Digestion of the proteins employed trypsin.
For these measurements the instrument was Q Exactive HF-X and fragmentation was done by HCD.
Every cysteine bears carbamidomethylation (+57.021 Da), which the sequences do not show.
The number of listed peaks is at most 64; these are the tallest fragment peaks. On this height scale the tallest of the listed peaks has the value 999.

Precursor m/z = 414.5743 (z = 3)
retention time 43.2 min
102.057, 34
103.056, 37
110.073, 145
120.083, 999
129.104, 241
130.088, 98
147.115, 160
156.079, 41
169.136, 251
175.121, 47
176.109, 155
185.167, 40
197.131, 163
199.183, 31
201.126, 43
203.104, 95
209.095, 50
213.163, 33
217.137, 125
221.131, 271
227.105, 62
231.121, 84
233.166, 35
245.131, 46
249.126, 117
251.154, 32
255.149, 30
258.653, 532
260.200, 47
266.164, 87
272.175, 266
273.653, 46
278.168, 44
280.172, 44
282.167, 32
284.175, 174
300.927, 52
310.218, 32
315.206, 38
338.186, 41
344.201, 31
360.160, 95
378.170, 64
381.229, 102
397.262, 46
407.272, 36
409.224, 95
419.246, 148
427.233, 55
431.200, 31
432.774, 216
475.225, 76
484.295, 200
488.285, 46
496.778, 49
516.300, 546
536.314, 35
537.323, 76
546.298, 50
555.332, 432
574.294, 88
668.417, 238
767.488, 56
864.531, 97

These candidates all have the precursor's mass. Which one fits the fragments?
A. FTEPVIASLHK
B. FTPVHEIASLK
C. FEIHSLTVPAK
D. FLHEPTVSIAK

FTEPVIASLHK (A). Ion types: b and y; matched: 13 for A, 3 for B, 2 for C and 1 for D.

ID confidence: confident
Fragment matches:
y(1)	147.115
y(2)	284.175
y(3)	397.262
y(4)	484.295
y(5)	555.332
y(5)(2+)	278.168
y(6)	668.417
y(7)	767.488
y(8)(2+)	432.774
b(2)	249.126
b(3)	378.170
b(4)	475.225
b(5)	574.294
y(1)-18	129.104
y(1)-17	130.088
y(2)-18	266.164
y(5)-18	537.323
b(3)-18	360.160
a(2)	221.131
a(5)	546.298
internal PV-28	169.136
internal VI-28	185.167
internal PV	197.131
internal SL	201.126
internal EP-18	209.095
internal VI	213.163
internal EP	227.105
internal LH	251.154
internal PVI	310.218
internal SLH	338.186
internal ASLH	409.224
immonium E	102.057
immonium H	110.073
immonium F	120.083